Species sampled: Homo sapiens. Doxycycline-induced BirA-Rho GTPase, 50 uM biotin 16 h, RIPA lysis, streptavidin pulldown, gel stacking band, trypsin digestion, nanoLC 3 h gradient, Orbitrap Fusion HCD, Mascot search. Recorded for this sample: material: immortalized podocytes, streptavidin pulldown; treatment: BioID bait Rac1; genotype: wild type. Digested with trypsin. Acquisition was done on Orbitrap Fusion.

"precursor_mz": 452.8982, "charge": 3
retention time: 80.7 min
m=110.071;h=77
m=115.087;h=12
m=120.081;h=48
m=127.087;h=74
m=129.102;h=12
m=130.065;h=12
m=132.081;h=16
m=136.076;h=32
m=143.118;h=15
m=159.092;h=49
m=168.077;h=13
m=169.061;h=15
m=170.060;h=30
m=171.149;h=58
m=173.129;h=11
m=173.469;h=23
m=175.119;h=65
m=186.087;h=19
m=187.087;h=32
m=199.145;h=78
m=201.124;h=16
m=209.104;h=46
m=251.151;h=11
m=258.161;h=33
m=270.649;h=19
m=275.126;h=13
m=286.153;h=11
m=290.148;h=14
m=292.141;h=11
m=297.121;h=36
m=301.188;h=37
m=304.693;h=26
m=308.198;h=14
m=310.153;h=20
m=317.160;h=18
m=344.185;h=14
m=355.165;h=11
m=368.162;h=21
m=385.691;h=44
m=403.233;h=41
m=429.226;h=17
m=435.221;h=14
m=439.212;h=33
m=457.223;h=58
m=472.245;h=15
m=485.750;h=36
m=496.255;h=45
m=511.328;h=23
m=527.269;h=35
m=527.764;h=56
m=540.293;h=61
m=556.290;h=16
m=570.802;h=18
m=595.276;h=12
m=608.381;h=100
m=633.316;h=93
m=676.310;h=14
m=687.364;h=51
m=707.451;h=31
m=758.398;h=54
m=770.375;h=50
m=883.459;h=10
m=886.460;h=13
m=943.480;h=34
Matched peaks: 175.119 -> y1 +R; 290.148 -> y2 +D; 403.233 -> y3 +L; 540.293 -> y4 +H; 270.649 -> y4^2; 687.364 -> y5 +F; 344.185 -> y5^2; 758.398 -> y6 +A; 886.460 -> y7 +Q; 943.480 -> y8 +G; 472.245 -> y8^2; 286.153 -> b2 +VW; 435.221 -> y7-17^2; 527.269 -> y9-18^2; 527.764 -> y9-17^2; 258.161 -> a2; 110.071 -> immonium H; 120.081 -> immonium F; 159.092 -> immonium W
Peptide call: VWQGQAFHLDR (confident)
Mods: none
Elemental formula: C62H89N19O16
Monoisotopic mass: 1355.6735 Da
Matched intensity: 35%
Backbone bonds with an ion: 9 of 10
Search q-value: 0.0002
Species: Homo sapiens
Neutral mass: 1355.673 Da